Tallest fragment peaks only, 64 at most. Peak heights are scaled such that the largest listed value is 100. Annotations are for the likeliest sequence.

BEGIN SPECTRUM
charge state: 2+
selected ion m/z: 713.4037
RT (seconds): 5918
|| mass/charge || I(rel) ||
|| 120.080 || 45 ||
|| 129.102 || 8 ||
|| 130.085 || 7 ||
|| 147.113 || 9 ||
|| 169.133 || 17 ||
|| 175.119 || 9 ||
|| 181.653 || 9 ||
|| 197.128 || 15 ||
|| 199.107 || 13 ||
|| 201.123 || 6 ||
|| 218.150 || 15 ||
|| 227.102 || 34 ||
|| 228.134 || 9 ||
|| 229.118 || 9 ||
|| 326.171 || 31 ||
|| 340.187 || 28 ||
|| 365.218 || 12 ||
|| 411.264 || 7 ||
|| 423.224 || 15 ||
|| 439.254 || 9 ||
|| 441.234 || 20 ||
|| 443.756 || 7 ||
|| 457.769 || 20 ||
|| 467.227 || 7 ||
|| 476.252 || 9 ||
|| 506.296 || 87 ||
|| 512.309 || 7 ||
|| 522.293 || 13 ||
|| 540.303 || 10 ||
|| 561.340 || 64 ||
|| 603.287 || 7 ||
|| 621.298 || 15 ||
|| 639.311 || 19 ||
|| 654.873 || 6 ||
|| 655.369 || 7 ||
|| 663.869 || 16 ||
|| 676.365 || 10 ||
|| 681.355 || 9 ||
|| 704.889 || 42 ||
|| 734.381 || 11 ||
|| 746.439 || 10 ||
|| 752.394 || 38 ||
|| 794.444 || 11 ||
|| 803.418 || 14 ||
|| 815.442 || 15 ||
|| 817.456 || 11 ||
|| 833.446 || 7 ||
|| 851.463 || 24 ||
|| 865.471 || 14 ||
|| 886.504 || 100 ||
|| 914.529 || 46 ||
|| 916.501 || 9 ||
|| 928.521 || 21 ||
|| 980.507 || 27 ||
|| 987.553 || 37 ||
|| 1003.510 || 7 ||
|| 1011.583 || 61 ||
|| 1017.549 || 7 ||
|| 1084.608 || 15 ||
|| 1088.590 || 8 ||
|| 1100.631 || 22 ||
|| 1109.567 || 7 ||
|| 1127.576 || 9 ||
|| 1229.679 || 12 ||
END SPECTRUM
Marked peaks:
147.11  y1
218.15  y2
365.22  y3
561.34  y5
676.37  y6
886.50  y8
443.76  y8++
987.55  y9
1100.63  y10
1229.68  y11
663.87  y12++
197.13  b2
326.17  b3
439.25  b4
540.30  b5
865.47  b8
129.10  y1-H2O
130.09  y1-NH3
201.12  y2-NH3
522.29  b5-H2O
169.13  a2
512.31  a5
704.89  parent-NH3++
199.11  TP internal
227.10  PE internal
229.12  LD internal
340.19  PEL internal
423.22  PLDP internal
441.23  PELT internal
120.08  imm(F)
Plausible peptides:
1. VPELTPLDPVFAK	99%
Backbone bonds with an ion: 10 of 12; Measured neutral mass: 1424.793 Da
Probable second peptide in the scan: EHTVTAIVEFPPAGTLSGIAK (3+, m/z 713.39): b4 467.23, b6 639.31, y8 746.44, b7 752.39, b8 851.46, y10 914.53, b9 980.51, y11 1011.58, b10 1127.58

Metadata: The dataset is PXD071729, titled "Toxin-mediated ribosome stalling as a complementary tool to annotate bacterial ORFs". The sample comes from Mycobacterium tuberculosis H37Rv. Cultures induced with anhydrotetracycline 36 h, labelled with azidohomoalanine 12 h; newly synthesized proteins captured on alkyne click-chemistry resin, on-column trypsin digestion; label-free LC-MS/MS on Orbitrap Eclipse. Digestion of the proteins employed trypsin. Instrument for these spectra: Orbitrap Eclipse.